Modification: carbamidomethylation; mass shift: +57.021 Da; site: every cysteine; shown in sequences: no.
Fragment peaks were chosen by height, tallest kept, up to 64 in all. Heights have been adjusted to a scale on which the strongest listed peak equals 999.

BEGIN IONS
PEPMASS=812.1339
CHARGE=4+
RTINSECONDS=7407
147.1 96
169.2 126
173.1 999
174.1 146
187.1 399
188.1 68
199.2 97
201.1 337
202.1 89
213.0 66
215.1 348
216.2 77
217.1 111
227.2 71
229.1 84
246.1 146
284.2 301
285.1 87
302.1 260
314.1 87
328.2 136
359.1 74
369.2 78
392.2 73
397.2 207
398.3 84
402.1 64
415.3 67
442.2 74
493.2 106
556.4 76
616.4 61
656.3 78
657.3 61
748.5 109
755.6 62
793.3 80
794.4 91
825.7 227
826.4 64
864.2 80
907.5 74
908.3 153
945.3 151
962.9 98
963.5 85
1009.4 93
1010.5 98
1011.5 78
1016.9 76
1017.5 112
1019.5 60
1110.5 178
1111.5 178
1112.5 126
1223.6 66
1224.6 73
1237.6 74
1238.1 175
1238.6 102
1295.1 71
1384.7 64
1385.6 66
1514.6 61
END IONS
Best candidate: SLTLLMNPDTKGTFDVECLTTDHYTGGMK (very high)
PTMs: only the fixed ones
Molecular formula: C139H221N35O48S3
Theoretical neutral mass: 3244.5090 Da
Precursor error: -0.8 ppm
Matched intensity: 39%
Backbone bonds with an ion: 14 of 28
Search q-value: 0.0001
Protein match: Ceruloplasmin (Cp, Q61147)
Species: Mus musculus
Measured neutral mass: 3244.506 Da
Order not fixed by the main ion series: S1-L2, L5-N7, P8-K11, G12-C18, G26-M28
Peak annotations:
y_1	147.1
a_2	173.1
b_2	201.1
b_3-H2O	284.2
b_3	302.1
y_4	392.2
b_4-H2O or y_7++	397.2
b_4	415.3
y_5	493.2
y_6	656.3
y_7	793.3
y_8	908.3
y_9	1009.4
y_18++	1016.9
y_10	1110.5
y_11	1223.6
y_22++	1237.6

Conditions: The specimen is from Mus musculus. Protein cleavage by trypsin. Fragment masses are of low resolution, good to about 0.5 m/z.